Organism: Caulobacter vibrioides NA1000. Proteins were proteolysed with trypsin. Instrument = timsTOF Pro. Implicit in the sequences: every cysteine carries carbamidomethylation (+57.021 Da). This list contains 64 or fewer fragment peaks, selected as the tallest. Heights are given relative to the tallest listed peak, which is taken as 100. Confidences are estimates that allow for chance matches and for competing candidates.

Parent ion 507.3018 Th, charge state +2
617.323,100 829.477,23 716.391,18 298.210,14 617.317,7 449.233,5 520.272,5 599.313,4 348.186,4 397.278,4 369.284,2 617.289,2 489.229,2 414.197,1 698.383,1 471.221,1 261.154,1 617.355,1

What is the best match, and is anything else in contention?
AILVPATSGGK (confidence 99%)

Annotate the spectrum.
261.154 [y3]; 348.186 [y4]; 449.233 [y5]; 520.272 [y6]; 617.323 [y7]; 716.391 [y8]; 829.477 [y9]; 298.210 [b3]; 397.278 [b4]; 599.313 [y7-H2O]; 698.383 [y8-H2O]; 369.284 [a4]; 414.197 [internal PATSG]; 471.221 [internal PATSGG]

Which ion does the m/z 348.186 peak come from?
The annotation at m/z 348.186 is y4, which stands for the last 4 residues (SGGK), charge 1+.